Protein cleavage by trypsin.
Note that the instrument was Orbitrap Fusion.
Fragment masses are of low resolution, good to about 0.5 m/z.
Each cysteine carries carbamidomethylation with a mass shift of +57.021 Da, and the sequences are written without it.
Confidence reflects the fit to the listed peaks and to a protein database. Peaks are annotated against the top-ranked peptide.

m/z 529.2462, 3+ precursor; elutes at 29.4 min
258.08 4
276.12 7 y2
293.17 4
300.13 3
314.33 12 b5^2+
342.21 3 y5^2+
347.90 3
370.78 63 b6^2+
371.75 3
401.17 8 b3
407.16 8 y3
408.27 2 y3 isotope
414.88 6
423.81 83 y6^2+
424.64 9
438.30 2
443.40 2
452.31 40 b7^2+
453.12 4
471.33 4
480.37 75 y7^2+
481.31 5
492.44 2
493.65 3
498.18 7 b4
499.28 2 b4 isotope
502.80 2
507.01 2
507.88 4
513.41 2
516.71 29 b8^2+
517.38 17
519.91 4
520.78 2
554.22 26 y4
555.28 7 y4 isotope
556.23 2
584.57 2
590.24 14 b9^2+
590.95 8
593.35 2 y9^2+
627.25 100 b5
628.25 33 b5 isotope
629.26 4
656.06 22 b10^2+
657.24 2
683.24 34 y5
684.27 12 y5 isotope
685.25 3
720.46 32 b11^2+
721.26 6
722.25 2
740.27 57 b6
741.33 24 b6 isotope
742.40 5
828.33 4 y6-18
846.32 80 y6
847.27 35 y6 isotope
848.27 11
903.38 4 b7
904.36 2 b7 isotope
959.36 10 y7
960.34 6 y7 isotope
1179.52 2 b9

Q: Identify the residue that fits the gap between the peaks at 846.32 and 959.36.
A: The two peaks differ by 113.04; this matches leucine or isoleucine (L/I), residue mass 113.08.

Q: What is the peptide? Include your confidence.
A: REDPEIYEFMEK 0.99

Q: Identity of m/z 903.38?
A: The signal at m/z 903.38 is annotated b7: the first 7 residues (REDPEIY), charge 1+.

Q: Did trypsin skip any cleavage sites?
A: 1 in total, after R1.

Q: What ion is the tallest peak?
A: The annotation at m/z 627.25 is b5, which stands for the first 5 residues (REDPE), charge 1+.

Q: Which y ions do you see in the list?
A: y2, y3, y4, y5, y6, y7 and y9.